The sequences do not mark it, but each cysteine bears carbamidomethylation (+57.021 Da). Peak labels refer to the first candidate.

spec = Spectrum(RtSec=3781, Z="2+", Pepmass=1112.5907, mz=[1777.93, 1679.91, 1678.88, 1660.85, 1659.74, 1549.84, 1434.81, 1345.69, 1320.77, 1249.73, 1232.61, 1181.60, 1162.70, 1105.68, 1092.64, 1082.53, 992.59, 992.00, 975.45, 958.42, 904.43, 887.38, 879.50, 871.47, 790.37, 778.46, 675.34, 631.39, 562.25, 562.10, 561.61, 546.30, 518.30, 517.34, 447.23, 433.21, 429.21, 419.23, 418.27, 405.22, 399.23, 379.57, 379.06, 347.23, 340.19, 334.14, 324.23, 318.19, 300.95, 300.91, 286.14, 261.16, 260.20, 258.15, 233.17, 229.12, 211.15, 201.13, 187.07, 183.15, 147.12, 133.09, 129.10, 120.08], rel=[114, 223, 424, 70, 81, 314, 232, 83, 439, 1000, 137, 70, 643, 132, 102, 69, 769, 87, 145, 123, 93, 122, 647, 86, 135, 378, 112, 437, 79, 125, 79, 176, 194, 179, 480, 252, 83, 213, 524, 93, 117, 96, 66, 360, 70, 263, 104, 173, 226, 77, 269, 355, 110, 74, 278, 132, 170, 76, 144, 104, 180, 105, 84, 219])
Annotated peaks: 147.12 y1 +K, 260.20 y2 +L, 347.23 y3 +S, 418.27 y4 +A, 517.34 y5 +V, 631.39 y6 +N, 778.46 y7 +F, 879.50 y8 +T, 992.59 y9 +L, 1105.68 y10 +I, 1162.70 y11 +G, 1249.73 y12 +S, 1320.77 y13 +A, 1434.81 y14 +N, 1549.84 y15 +D, 1678.88 y16 +E, 261.16 b2 +LF, 318.19 b3 +G, 447.23 b4 +E, 546.30 b5 +V, 675.34 b6 +E, 790.37 b7 +D, 975.45 b9 +NA, 1232.61 b12 +SGI, 1345.69 b13 +L, 129.10 y1-H2O, 887.38 b8-NH3, 958.42 b9-NH3, 233.17 a2, 518.30 a5, 187.07 GE internal, 201.13 SL internal, 229.12 EV internal, 258.15 SGI internal, 286.14 GEV internal, 334.14 FGE internal, 433.21 FGEV internal, 120.08 immonium F
Suggested sequence: LFGEVEDNASGILTFNVASLK
Confidence in the match: very high
Modified residues: none | Monoisotopic mass: 2223.1423 Da | Mass error: +11.0 ppm | Intensity explained: 79% | Bond coverage: 19 of 20 | Stretches of unproven order: L1-F2

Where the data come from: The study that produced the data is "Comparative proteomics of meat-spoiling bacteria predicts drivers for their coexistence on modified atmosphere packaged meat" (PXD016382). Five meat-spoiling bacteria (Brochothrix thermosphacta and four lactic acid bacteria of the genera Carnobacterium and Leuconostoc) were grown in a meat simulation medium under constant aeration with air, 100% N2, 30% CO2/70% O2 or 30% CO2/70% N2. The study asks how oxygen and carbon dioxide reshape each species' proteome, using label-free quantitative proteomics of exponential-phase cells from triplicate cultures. The peptides result from digestion with trypsin. Spectra were acquired by HCD fragmentation; the instrument was Q Exactive HF-X.